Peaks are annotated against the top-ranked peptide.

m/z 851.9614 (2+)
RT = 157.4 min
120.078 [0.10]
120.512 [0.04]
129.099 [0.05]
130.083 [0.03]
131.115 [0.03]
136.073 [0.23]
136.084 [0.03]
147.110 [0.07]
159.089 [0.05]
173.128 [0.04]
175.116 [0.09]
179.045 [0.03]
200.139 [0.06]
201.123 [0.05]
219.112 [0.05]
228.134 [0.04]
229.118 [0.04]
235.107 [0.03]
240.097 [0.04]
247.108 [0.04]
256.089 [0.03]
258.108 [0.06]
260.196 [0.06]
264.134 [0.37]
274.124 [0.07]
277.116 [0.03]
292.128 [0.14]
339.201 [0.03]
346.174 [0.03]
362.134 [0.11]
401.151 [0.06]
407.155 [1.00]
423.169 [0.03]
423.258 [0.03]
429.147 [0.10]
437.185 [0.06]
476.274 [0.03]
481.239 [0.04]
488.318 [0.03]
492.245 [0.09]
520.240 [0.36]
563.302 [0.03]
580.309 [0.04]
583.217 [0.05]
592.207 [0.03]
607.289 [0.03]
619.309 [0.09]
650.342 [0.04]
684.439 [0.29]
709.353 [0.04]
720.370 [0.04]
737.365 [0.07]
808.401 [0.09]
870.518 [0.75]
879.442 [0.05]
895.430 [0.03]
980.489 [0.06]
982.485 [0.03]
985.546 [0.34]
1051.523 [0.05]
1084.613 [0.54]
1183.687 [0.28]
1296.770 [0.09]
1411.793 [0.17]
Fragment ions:
| m/z | ion |
|---|---|
| 175.116 | y1 +R |
| 488.318 | y4 +TLV |
| 684.439 | y6 +PV |
| 870.518 | y7 +W |
| 985.546 | y8 +D |
| 1084.613 | y9 +V |
| 1183.687 | y10 +V |
| 1296.770 | y11 +L |
| 1411.793 | y12 +D |
| 292.128 | b2 +[+57.0215]-AY |
| 407.155 | b3 +D |
| 520.240 | b4 +L |
| 619.309 | b5 +V |
| 264.134 | a2 |
| 492.245 | a4 |
| 173.128 | VT-CO internal |
| 201.123 | VT internal |
| 229.118 | DL internal |
Peptide call: [+57.0215]-AYDLVVDWPVTLVR, probability 70%
Precursor neutral mass: 1701.908 Da

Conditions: The sample comes from Mus musculus. Sample conditions: genotype: wild type. Digestion was done with trypsin. The peptide ions were fragmented by HCD; the mass spectrometer was Q Exactive Plus.